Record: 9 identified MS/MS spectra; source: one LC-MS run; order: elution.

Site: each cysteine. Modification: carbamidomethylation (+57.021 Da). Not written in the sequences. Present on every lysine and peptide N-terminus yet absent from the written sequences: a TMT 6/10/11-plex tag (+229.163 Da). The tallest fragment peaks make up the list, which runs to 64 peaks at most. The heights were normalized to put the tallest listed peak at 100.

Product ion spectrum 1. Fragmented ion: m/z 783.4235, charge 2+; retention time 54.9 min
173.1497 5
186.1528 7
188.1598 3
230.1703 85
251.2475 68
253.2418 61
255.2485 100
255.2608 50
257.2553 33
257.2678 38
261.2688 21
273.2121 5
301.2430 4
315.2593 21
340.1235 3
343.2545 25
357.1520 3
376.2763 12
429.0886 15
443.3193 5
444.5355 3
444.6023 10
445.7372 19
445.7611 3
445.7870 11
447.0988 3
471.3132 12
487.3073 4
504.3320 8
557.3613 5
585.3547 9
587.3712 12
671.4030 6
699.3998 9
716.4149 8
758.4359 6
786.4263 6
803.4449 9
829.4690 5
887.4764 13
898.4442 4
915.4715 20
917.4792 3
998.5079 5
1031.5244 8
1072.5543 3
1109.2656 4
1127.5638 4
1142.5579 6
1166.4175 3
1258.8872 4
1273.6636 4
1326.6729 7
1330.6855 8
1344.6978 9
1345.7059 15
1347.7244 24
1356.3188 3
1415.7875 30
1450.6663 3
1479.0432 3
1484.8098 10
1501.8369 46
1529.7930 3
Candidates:
1. LQNNSEM(+15.99)QK [0.90]
Share of listed intensity explained: 31%
Organism: Cyprinodon variegatus
Residues whose order the peaks leave open: none
Peak labels: 230.1703: whole tag, 315.2593: a1, 343.2545: b1, 376.2763: y1, 443.3193: a2, 471.3132: b2, 487.3073: y2-NH3, 504.3320: y2, 557.3613: a3, 585.3547: b3, 587.3712: y3-CH4SO, 671.4030: a4, 699.3998: b4, 716.4149: y4-CH4SO, 758.4359: a5, 786.4263: b5, 803.4449: y5-CH4SO, 887.4764: a6, 898.4442: b6-NH3, 915.4715: b6, 998.5079: b7-CH4SO, 1031.5244: y7-CH4SO

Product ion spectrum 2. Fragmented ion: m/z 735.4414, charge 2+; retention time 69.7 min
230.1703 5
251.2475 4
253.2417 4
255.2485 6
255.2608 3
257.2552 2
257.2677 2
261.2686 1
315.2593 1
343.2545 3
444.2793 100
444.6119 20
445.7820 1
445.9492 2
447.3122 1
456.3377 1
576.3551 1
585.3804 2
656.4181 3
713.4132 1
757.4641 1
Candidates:
1. LIEATHEAK [0.90]
Share of listed intensity explained: 12%
Organism: Cyprinodon variegatus
Residues whose order the peaks leave open: A8-K9
Peak labels: 230.1703: whole tag, 315.2593: a1, 343.2545: b1, 447.3122: y2, 456.3377: b2, 576.3551: y3, 585.3804: b3, 656.4181: b4, 713.4132: y4, 757.4641: b5

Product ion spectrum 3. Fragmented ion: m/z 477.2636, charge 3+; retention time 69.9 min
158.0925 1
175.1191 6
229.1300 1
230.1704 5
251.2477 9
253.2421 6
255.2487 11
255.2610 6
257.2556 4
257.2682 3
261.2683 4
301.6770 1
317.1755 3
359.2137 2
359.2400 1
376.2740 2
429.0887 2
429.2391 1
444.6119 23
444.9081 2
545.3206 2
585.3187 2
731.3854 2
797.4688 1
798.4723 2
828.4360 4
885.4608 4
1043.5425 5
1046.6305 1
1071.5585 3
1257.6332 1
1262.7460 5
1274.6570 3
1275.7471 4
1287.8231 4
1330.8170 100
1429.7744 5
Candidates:
1. ESRPGEWLAR [0.90]
Share of listed intensity explained: 15%
Residues whose order the peaks leave open: S2-R3, G5-E6, L8-A9
Peak labels: 158.0925: y1-NH3, 175.1191: y1, 229.1300: y2-NH3, 230.1704: whole tag, 301.6770: b3++, 359.2137: b1, 359.2400: y3, 545.3206: y4, 585.3187: b3-NH3, 731.3854: y6, 828.4360: y7, 885.4608: b6, 1429.7744: p

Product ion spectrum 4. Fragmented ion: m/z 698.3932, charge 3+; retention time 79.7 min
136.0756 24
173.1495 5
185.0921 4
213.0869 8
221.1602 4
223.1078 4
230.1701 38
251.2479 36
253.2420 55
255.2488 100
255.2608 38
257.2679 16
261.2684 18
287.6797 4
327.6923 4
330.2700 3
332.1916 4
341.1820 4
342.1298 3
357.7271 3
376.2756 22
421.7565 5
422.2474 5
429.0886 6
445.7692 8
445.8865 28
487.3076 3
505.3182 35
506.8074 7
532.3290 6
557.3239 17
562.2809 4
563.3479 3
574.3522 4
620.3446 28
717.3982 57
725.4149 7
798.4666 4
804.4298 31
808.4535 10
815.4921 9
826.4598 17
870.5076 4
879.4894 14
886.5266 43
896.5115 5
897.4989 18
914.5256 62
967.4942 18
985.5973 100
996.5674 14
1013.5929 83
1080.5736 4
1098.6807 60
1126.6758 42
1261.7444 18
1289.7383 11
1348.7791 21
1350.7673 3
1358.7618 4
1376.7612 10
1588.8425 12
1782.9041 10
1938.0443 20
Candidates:
1. TSRPATAVIYSPDEK [0.99]
Share of listed intensity explained: 66%
Residues whose order the peaks leave open: T1-R3, P4-T6
Peak labels: 136.0756: immonium Y, 185.0921: internal-SP, 213.0869: internal-PD, 230.1701: whole tag, 287.6797: b3++, 327.6923: b4-NH3++, 341.1820: internal-PATA, 342.1298: internal-PDE, 376.2756: y1, 422.2474: b6++, 487.3076: y2-H2O, 505.3182: y2, 557.3239: b3-NH3, 574.3522: b3, 620.3446: y3, 717.3982: y4, 725.4149: b5-NH3, 804.4298: y5, 826.4598: b6-NH3, 886.5266: a7, 896.5115: b7-H2O, 897.4989: b7-NH3, 914.5256: b7, 967.4942: y6, 985.5973: a8, 996.5674: b8-NH3, 1013.5929: b8, 1080.5736: y7, 1098.6807: a9, 1126.6758: b9, 1261.7444: a10, 1289.7383: b10, 1348.7791: a11, 1358.7618: b11-H2O, 1376.7612: b11, 1588.8425: b13

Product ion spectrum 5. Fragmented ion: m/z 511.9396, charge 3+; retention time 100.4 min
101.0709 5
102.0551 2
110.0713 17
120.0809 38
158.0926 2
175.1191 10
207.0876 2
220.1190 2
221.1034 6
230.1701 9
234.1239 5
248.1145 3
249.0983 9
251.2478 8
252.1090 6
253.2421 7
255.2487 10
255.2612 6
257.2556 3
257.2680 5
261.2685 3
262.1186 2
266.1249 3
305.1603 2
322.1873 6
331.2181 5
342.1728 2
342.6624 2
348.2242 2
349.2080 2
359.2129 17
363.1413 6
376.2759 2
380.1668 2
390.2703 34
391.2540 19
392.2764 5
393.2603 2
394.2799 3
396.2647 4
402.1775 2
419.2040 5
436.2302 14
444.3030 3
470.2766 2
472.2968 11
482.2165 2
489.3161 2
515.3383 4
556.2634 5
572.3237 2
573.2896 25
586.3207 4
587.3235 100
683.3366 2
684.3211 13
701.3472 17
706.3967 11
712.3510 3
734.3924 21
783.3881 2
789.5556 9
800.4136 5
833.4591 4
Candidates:
1. ELDFVQHNFR [0.99]
Share of listed intensity explained: 68%
Organism: Cyprinodon variegatus
Residues whose order the peaks leave open: none
Peak labels: 101.0709: immonium Q, 102.0551: immonium E, 110.0713: immonium H, 120.0809: immonium F, 158.0926: y1-NH3, 175.1191: y1, 230.1701: whole tag, 234.1239: internal-NF-CO, 252.1090: internal-HN, 262.1186: internal-NF, 266.1249: internal-QH, 305.1603: y2-NH3, 322.1873: y2, 331.2181: a1, 342.6624: y5-NH3++, 359.2129: b1, 380.1668: internal-QHN, 419.2040: y3-NH3, 436.2302: y3, 444.3030: a2, 472.2968: b2, 556.2634: y4-NH3, 573.2896: y4, 587.3235: b3, 684.3211: y5-NH3, 701.3472: y5, 706.3967: a4, 734.3924: b4, 783.3881: y6-NH3, 800.4136: y6, 833.4591: b5

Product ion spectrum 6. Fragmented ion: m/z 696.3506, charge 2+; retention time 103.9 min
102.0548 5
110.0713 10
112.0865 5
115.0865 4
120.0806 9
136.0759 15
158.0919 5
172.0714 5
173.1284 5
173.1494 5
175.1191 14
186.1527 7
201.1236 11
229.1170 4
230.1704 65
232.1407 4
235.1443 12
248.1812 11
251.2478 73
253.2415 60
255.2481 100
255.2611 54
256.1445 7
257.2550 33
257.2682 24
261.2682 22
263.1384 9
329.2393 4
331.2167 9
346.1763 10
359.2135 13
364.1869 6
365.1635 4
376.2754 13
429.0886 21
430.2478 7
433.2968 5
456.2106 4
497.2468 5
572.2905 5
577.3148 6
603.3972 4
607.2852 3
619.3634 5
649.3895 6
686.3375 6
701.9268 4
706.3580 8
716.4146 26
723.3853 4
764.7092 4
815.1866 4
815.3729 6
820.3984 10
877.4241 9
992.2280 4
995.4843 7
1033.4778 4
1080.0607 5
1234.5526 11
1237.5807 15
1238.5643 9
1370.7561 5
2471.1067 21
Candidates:
1. EAFENGPWGR [0.90]
Share of listed intensity explained: 22%
Organism: Cyprinodon variegatus
Residues whose order the peaks leave open: P7-W8
Peak labels: 102.0548: immonium E, 112.0865: immonium R-NH3, 120.0806: immonium F, 158.0919: y1-NH3, 175.1191: y1, 230.1704: whole tag, 232.1407: y2, 331.2167: a1, 359.2135: b1, 430.2478: b2, 572.2905: y5, 577.3148: b3, 686.3375: y6, 706.3580: b4, 815.3729: y7, 820.3984: b5, 877.4241: b6, 1033.4778: y9

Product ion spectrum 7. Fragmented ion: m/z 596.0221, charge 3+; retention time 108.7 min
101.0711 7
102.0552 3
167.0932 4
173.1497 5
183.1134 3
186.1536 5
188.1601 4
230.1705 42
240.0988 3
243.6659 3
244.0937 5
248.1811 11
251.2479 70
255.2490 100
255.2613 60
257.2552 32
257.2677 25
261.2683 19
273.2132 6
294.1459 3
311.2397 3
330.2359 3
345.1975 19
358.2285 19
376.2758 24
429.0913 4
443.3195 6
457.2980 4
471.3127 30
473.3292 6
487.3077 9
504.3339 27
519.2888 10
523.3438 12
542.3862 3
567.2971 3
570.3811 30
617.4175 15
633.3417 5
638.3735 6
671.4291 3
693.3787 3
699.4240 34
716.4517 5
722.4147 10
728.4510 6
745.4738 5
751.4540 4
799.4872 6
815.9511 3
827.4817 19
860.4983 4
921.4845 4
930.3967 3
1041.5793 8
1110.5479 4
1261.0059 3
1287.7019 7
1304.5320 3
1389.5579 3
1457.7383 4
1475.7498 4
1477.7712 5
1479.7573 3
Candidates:
1. QLVEQVDQIQK [0.99]
Share of listed intensity explained: 38%
Residues whose order the peaks leave open: none
Peak labels: 101.0711: immonium Q, 102.0552: immonium E, 230.1705: whole tag, 330.2359: a1, 358.2285: b1, 376.2758: y1, 443.3195: a2, 471.3127: b2, 487.3077: y2-NH3, 504.3339: y2, 542.3862: a3, 570.3811: b3, 617.4175: y3, 671.4291: a4, 699.4240: b4, 728.4510: y4-NH3, 745.4738: y4, 799.4872: a5, 827.4817: b5, 860.4983: y5, 1041.5793: b7

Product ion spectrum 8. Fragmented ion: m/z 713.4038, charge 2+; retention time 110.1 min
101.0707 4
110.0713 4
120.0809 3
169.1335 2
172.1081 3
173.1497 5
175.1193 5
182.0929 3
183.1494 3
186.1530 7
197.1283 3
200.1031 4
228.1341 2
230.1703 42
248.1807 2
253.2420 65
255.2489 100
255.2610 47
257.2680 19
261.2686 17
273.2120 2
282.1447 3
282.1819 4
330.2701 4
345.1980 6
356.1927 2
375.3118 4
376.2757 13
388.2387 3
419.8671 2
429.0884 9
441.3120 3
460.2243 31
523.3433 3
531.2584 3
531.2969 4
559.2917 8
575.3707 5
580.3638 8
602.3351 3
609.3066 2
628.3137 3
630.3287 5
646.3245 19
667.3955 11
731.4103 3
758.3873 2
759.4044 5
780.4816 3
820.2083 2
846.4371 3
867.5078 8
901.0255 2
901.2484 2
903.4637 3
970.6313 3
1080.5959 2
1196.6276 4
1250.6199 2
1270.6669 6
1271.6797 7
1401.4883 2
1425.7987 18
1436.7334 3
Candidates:
1. DDVSISGFK [0.99]
Share of listed intensity explained: 33%
Residues whose order the peaks leave open: none
Peak labels: 120.0809: immonium F, 230.1703: whole tag, 345.1980: b1, 376.2757: y1, 460.2243: b2, 523.3433: y2, 531.2969: a3, 559.2917: b3, 580.3638: y3, 628.3137: b4-H2O, 646.3245: b4, 667.3955: y4, 731.4103: a5, 759.4044: b5, 780.4816: y5, 846.4371: b6, 867.5078: y6, 903.4637: b7, 1425.7987: p

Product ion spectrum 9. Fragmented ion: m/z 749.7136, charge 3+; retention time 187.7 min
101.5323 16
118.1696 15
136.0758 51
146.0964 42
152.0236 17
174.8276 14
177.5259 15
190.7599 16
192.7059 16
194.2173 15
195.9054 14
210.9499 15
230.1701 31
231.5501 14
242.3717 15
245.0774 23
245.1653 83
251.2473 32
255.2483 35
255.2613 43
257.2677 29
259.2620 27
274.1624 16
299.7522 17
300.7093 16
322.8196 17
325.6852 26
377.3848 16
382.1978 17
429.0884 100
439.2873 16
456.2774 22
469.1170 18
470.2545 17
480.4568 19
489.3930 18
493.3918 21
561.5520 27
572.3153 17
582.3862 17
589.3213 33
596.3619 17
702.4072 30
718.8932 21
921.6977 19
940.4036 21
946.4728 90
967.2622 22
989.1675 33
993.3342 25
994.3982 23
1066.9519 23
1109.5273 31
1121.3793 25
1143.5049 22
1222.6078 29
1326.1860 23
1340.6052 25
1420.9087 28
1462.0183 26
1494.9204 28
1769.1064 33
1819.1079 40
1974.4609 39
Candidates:
1. LDMLEDYIDENAYGK [0.90]
Share of listed intensity explained: 20%
Residues whose order the peaks leave open: L1-M3, E5-D6, D9-A12, Y13-K15
Peak labels: 136.0758: immonium Y, 230.1701: whole tag, 325.6852: y4-NH3++, 589.3213: b3, 596.3619: y3, 702.4072: b4, 946.4728: b6, 1109.5273: b7, 1222.6078: b8

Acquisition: Organism(s): Cyprinodon variegatus. Digestion protease: trypsin. These spectra were measured on LTQ Orbitrap Elite.